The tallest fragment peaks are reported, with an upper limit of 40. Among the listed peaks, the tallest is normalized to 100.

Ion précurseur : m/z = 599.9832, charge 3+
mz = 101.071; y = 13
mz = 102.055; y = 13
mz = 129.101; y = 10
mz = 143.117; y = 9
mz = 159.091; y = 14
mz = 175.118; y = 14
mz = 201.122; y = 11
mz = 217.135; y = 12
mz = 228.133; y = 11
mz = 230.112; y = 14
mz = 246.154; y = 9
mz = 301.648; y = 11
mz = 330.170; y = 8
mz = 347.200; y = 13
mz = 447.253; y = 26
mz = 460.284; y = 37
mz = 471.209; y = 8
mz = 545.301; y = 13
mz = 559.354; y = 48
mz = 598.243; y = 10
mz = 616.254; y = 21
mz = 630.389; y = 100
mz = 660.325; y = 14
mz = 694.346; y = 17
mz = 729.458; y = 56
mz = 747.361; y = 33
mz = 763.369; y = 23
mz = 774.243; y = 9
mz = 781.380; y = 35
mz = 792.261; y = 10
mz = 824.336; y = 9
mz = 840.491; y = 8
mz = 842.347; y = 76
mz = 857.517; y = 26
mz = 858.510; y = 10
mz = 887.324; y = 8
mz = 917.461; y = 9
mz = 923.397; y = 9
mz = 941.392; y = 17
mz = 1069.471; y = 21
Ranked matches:
* TPGDTGSPEVQVAVLTAR - confident, 99%
Formula: C76H128N22O28; Calculated mass: 1796.9268 Da; Bonds covered: 10 of 17; Protein match: Small ribosomal subunit protein uS15 (rpsO, A0ABX6J8A3); Species: Blautia producta; Residues whose order the peaks leave open: T1-S7, P8-E9
Matched peaks: 630.389 is y6, 842.347 is b9, 729.458 is y7, 559.354 is y5, 460.284 is y4, 857.517 is y8, 1069.471 is b11, 616.254 is b7, 175.118 is y1, 101.071 is immonium Q, 347.200 is y3, 102.055 is immonium E, 228.133 is a3, 598.243 is b7-H2O, 923.397 is b10-H2O, 824.336 is b9-H2O, 246.154 is y2, 840.491 is y8-NH3

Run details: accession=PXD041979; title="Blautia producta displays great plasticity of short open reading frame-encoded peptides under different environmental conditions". Sample organism: Blautia producta ATCC 27340 = DSM 2950. The sample: strain: DSM 2950; genome: CP039126; material: cells; time: exponential phase; medium: YCFA; extract: low-molecular-weight fraction, basic depletion (ACN/TEAB). Protein digestion was performed with trypsin. Fragmented using HCD.